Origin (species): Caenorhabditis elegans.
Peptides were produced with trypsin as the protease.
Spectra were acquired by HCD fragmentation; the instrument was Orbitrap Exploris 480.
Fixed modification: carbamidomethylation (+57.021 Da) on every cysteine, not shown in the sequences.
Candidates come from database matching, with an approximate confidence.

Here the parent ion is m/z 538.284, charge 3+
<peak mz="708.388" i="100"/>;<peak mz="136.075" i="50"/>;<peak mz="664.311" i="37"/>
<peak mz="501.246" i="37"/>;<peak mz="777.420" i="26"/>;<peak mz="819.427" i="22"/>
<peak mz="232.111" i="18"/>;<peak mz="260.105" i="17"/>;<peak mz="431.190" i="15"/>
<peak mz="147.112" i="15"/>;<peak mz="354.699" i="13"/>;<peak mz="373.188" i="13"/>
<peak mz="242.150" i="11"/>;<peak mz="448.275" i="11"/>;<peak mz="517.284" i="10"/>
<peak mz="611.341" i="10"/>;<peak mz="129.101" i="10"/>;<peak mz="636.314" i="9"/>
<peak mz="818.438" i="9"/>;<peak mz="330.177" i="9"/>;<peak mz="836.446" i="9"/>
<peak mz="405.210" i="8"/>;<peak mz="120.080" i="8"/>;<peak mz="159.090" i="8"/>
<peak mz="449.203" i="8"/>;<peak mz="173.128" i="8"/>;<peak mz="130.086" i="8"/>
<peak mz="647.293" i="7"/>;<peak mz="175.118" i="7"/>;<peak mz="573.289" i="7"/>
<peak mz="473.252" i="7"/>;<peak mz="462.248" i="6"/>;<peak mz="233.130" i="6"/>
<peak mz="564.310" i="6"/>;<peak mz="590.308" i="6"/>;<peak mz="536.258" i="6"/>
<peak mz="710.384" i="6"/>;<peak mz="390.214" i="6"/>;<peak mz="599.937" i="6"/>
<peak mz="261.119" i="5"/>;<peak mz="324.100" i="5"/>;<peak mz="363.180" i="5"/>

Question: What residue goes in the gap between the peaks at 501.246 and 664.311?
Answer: Between the peaks lies a gap of 163.065, matching tyrosine (Y), for which the residue mass is 163.063.

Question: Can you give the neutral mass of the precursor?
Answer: Neutral mass: 1611.830 Da; formula: (m/z − 1.00728) × 3.

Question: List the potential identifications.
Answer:
1) CVLQYLQPYSTIK (0.99)

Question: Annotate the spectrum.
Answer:
m/z 708.39: y6
m/z 136.08: imm. Y
m/z 664.31: b5
m/z 501.25: b4
m/z 819.43: y7-NH3
m/z 232.11: a2
m/z 260.11: b2
m/z 147.11: y1
m/z 354.70: y6(2+)
m/z 373.19: b3
m/z 242.15: int LQ
m/z 448.28: y4
m/z 611.34: y5
m/z 129.10: y1-H2O
m/z 636.31: a5
m/z 818.44: y7-H2O
m/z 836.45: y7
m/z 405.21: int LQY
m/z 449.20: int PYST
m/z 130.09: y1-NH3
m/z 473.25: a4

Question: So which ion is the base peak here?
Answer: The peak at m/z 708.388 is the ion y6, which here means the last 6 residues (PYSTIK), charge 1+.

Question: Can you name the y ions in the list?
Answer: y1, y4, y5, y6 and y7.

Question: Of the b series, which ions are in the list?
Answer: b2, b3, b4 and b5.